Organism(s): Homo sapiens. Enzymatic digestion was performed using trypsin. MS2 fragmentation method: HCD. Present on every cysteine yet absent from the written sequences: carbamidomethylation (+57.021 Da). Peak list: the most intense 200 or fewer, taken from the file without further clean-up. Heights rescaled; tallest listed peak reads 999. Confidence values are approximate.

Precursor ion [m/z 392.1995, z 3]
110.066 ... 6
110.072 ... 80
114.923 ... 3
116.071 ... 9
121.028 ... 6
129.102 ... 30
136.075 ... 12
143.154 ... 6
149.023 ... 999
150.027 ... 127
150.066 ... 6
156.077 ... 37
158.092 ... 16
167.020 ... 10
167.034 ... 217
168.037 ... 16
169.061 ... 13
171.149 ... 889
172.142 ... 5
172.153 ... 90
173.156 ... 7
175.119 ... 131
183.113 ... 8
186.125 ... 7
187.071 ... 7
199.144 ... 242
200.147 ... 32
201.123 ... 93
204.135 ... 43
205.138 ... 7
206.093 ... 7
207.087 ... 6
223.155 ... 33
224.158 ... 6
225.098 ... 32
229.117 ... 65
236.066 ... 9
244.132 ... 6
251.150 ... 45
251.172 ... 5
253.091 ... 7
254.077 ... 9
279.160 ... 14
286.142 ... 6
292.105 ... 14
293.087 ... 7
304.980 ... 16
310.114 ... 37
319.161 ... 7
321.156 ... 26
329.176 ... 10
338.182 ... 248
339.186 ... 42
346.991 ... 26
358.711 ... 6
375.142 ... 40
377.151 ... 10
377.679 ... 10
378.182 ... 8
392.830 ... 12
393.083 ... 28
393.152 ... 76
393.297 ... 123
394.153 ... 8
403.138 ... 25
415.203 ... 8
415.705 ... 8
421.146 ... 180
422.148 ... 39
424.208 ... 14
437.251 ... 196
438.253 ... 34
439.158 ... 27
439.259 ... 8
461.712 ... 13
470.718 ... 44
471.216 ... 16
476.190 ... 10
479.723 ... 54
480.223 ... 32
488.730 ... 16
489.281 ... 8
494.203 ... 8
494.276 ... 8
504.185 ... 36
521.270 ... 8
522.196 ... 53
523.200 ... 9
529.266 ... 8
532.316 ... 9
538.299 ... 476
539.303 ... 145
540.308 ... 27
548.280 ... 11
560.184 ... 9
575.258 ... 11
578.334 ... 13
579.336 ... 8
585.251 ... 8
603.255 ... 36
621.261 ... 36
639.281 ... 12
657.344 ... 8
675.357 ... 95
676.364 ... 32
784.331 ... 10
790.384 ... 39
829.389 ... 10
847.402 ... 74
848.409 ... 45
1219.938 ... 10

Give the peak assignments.
110.07 Imm-H; 136.08 Imm-Y; 158.09 y1-NH3; 169.06 internal-EG-H2O; 171.15 a2; 172.15 a2 13C; 173.16 a2 13C2; 175.12 y1; 183.11 internal-TV-H2O; 187.07 internal-EG; 199.14 b2; 200.15 b2 13C; 201.12 internal-TV; 225.10 internal-N(+0.98)H-CO; 229.12 internal-VE; 253.09 internal-N(+0.98)H; 286.14 internal-VEG; 310.11 internal-GN(+0.98)H; 321.16 y2-NH3; 329.18 y5-H2O++; 338.18 y2; 339.19 y2 13C; 415.20 y7-H2O++; 424.21 y7++; 437.25 y3; 438.25 y3 13C; 439.16 internal-EGN(+0.98)H; 439.26 y3 13C2; 479.72 y8-H2O++; 480.22 y8-H2O++ 13C; 488.73 y8++; 521.27 y4-NH3; 538.30 y4; 539.30 y4 13C; 540.31 y4 13C2; 657.34 y5-H2O; 675.36 y5; 676.36 y5 13C; 790.38 y6; 829.39 y7-H2O; 847.40 y7; 848.41 y7 13C

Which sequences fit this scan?
VVEGN(+0.98)HTVYR, 99%

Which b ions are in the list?
b2.

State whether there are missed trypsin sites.
None present.